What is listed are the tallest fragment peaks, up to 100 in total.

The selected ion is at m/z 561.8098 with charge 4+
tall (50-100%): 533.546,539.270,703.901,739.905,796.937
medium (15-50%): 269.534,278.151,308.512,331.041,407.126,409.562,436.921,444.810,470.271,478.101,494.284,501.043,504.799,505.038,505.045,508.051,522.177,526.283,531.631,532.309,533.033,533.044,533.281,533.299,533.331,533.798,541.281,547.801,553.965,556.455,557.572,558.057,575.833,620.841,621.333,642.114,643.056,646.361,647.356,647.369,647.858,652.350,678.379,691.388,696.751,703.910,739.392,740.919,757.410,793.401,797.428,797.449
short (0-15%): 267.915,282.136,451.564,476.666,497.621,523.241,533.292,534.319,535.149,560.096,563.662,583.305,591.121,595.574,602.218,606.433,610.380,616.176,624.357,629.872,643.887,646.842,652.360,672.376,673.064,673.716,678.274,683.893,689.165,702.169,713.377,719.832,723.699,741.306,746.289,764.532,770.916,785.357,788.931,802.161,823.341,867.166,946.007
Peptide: RPNNGIWIKLKRRHEDDP
Confidence in the match: 90%
Lower-ranked matches: none close
Mods: none
Monoisotopic mass: 2243.2036 Da
Intensity explained: 17%
Cleavages seen: 5 of 17
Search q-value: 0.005
Identified fragments: 531.63 is y12^3, 539.27 is b5, 583.31 is y9^2, 624.36 is a6, 647.36 is y10^2, 647.86 is y10^2 13C, 652.35 is b6, 703.90 is y11^2, 796.94 is y12^2

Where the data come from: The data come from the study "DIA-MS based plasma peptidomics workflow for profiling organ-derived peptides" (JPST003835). Taxon: Mus musculus. The sample: material: liver; extract: endogenous peptide extract. No digest: the peptides were measured without adding a protease. The instrument was timsTOF HT.